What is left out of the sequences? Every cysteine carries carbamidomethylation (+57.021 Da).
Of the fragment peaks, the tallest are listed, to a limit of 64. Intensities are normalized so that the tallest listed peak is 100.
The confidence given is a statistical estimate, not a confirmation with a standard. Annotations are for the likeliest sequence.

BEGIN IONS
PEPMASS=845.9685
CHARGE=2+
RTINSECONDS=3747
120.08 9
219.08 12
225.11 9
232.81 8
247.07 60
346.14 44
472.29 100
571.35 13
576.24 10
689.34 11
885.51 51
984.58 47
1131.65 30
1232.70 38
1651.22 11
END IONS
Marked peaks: y4 472.29 | b2 247.07 | y8 885.51 | y9 984.58 | b3 346.14 | y11 1232.70 | y10 1131.65 | y5 571.35 | a2 219.08 | b6-H2O 689.34 | imm. F 120.08
Interpretation: DMVLTFVNSLVPTVR - 90%
Mods: none; Precursor error: +6.0 ppm; Matched intensity: 92%; Backbone bonds with an ion: 8 of 14; Source protein: TOG domain-containing protein (NEZAVI_LOCUS11281, A0A9P0HI52); Residues: 1977-1991; Species: Nezara viridula; Precursor neutral mass: 1689.922 Da

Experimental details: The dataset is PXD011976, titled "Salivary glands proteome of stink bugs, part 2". Derived from Nezara viridula. Conditions of this sample: material: salivary glands; sex and stage: mature female; extract: soluble protein extract, trypsin digest. Digested with trypsin. Instrument: Q Exactive Plus.